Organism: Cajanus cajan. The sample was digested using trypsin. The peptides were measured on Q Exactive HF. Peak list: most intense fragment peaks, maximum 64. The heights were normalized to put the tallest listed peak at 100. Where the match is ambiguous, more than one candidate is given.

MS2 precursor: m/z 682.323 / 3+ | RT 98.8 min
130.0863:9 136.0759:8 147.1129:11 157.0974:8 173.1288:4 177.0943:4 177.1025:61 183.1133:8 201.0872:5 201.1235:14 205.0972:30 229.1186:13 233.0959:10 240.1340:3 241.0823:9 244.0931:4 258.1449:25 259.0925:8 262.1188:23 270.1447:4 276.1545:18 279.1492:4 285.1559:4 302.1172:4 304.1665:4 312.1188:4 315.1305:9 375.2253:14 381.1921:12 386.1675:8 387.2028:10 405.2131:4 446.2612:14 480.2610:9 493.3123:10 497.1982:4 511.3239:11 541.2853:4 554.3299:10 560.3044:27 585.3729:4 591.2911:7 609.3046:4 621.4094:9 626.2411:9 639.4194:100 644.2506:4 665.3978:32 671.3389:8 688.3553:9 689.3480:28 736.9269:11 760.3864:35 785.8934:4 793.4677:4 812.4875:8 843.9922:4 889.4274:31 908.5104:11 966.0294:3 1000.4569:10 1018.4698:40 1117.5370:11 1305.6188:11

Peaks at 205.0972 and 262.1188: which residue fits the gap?
The observed gap, 57.0216, agrees with the residue mass of glycine (G), 57.0215.

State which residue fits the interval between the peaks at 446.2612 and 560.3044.
The match is asparagine (N): gap 114.0432, residue mass 114.0429.

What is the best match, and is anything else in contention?
- GFGFVTMSTVEEAENAVEK, probability 99%

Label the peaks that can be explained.
177.1025 is a2, 1018.4698 is y9, 760.3864 is y7, 889.4274 is y8, 205.0972 is b2, 689.3480 is y6, 560.3044 is y5, 258.1449 is y2-H2O, 262.1188 is b3, 276.1545 is y2, 201.1235 is int VT, 446.2612 is y4, 375.2253 is y3, 229.1186 is int VE, 1305.6188 is y12, 147.1129 is y1, 1117.5370 is y10, 1000.4569 is y9-H2O, 233.0959 is int TM, 315.1305 is int AEN, 241.0823 is int EE-H2O, 130.0863 is y1-NH3, 259.0925 is int EE, 386.1675 is int AENA, 183.1133 is int VT-H2O, 671.3389 is y6-H2O, 591.2911 is b6-H2O, 201.0872 is int EA, 244.0931 is int EN, 173.1288 is int VT-CO, 609.3046 is b6, 285.1559 is int NAV, 304.1665 is int GFV, 405.2131 is int GFVT